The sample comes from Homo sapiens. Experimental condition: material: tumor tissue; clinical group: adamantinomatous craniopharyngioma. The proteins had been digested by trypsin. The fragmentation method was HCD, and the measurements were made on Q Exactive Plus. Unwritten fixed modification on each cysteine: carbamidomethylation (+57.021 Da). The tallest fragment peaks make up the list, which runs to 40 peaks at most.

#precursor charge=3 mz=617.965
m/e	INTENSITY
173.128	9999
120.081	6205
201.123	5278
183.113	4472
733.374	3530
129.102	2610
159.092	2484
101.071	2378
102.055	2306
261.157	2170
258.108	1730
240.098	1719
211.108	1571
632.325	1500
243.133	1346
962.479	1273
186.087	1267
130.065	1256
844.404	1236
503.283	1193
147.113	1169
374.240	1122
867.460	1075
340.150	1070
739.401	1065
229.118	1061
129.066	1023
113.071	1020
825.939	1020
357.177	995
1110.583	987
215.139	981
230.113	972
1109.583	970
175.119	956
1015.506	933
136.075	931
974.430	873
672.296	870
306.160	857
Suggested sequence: EVEQWFATQTEELNK
Posterior probability: 99%
Other candidates: none
Theoretical neutral mass: 1850.8687 Da
Matched intensity: 64%
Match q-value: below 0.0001
Precursor neutral mass: 1850.873 Da
Order not shown by the fragments: E1-V2, E3-W5, F6-A7, T8-Q9
What each peak is:
mz,ion
101.071,Q immonium
102.055,a1
120.081,F immonium
129.102,y1-H2O
147.113,y1
159.092,W immonium
201.123,a2
211.108,b2-H2O
215.139,EL-CO internal
229.118,b2
230.113,TQ internal
240.098,EQ-H2O internal
243.133,EL internal
258.108,EQ internal
261.157,y2
340.150,b3-H2O
357.177,VEQ internal
374.240,y3
503.283,y4
632.325,y5
672.296,b5
733.374,y6
844.404,y7-NH3
962.479,y8
974.430,b8-NH3
1015.506,y9-H2O